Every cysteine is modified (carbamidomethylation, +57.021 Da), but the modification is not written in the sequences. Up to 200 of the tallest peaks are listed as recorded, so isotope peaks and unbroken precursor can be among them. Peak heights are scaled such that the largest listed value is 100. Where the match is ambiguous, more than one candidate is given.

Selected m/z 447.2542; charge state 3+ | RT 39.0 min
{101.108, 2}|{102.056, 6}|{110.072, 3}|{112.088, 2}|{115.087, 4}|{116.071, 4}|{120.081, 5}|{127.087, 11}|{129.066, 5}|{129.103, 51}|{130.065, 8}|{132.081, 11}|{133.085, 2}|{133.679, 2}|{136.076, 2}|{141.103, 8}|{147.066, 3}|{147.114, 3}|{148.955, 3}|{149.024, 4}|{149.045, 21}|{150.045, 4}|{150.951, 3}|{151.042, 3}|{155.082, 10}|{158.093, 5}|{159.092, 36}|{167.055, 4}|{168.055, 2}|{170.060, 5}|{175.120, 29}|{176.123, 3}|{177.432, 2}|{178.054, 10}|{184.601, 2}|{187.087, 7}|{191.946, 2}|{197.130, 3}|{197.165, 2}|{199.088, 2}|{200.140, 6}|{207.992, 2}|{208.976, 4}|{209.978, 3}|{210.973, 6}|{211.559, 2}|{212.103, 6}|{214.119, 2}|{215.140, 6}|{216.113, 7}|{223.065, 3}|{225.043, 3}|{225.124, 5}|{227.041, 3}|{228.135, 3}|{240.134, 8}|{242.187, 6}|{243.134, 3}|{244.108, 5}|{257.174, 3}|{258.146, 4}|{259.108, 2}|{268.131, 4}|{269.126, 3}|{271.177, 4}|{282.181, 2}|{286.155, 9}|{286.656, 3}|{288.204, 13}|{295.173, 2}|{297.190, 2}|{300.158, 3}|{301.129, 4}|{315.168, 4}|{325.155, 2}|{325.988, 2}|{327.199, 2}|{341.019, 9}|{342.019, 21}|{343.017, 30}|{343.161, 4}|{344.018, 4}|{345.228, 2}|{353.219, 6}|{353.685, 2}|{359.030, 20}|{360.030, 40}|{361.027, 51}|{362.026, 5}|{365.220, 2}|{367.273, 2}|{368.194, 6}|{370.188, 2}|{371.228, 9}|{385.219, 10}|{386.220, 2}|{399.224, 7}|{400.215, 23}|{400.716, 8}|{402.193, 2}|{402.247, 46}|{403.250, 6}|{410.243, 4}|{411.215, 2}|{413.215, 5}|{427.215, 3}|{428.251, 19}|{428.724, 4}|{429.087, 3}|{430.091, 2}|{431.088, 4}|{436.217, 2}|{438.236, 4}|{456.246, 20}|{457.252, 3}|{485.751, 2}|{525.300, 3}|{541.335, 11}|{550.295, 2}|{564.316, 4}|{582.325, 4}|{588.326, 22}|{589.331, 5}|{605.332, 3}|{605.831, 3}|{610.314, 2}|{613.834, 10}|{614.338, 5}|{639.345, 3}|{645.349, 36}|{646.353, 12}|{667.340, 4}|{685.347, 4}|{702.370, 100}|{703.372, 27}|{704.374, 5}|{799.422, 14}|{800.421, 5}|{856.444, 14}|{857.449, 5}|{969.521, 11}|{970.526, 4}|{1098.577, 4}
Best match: IKELGPGGWNLR
How sure: 0.99
Formula: C61H98N18O16
Share of listed intensity explained: 54%
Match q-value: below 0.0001
Labelled peaks:
101.108: immonium K
102.056: immonium E
112.088: immonium R-NH3
127.087: internal-GP-CO
155.082: internal-GP
158.093: y1-NH3+
159.092: immonium W
175.120: y1+
176.123: y1+ 13C
200.140: internal-NL-CO
212.103: internal-GPG
215.140: internal-EL-CO
216.113: internal-GW-CO
225.124: internal-EL-H2O
228.135: internal-NL
240.134: internal-KE-H2O
242.187: b2+
243.134: internal-EL
244.108: internal-GW
258.146: internal-KE
269.126: internal-GPGG
271.177: y2-NH3+
286.155: y4-NH3++
286.656: y4-NH3++ 13C
288.204: y2+
300.158: internal-ELG
301.129: internal-WN
353.219: b3-H2O+
371.228: b3+
385.219: y3-NH3+
386.220: y3-NH3+ 13C
400.215: y7++
400.716: y7++ 13C
402.247: y3+
403.250: y3+ 13C
428.251: internal-KELG
428.724: y8++
541.335: b5+
588.326: y4+
589.331: y4+ 13C
613.834: y11++
614.338: y11++ 13C
645.349: y5+
646.353: y5+ 13C
685.347: y6-NH3+
702.370: y6+
703.372: y6+ 13C
704.374: y6+ 13C2
799.422: y7+
800.421: y7+ 13C
856.444: y8+
857.449: y8+ 13C
969.521: y9+
970.526: y9+ 13C
1098.577: y10+

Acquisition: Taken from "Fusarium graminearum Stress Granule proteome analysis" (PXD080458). In terms of species, the sample is from Fusarium graminearum. Experimental condition: extract: stress granule-enriched fraction. Enzymatic digestion was performed using trypsin. Instrument | Q Exactive.